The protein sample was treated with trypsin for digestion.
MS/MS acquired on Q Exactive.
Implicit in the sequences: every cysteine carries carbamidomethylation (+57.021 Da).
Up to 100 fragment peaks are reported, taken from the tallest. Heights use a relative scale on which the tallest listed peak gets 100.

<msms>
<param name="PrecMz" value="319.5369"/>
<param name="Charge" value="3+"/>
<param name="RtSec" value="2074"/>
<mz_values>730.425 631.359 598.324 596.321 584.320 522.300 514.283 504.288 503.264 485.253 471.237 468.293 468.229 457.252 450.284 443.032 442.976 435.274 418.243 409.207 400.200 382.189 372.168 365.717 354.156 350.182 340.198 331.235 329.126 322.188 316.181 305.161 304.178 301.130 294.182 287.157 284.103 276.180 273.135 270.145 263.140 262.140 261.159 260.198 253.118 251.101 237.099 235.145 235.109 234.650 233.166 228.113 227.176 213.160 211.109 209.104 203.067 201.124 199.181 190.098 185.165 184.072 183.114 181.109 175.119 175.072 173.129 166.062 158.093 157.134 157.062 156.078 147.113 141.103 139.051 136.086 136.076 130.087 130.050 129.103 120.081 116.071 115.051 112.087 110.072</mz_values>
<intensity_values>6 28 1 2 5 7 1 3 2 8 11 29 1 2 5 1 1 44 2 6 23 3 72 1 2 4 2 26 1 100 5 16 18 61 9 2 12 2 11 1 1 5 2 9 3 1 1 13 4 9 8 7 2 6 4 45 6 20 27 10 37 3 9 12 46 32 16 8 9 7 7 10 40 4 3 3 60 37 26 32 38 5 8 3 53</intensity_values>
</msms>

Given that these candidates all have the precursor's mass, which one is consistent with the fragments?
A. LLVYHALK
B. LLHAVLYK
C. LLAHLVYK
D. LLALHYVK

Candidate A.

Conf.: 99%
Fragment matches:
y1: 147.113
y2: 260.198
y3: 331.235
y4: 468.293
y4++: 234.650
y5: 631.359
y5++: 316.181
y6: 730.425
y6++: 365.717
b2: 227.176
y1-H2O: 129.103
y1-NH3: 130.087
y4-H2O: 450.284
b6-H2O++: 340.198
a2: 199.181
HAL internal: 322.188
YHA internal: 372.168
VYH internal: 400.200
VYHA internal: 471.237
YHAL internal: 485.253
imm. H: 110.072
imm. Y: 136.076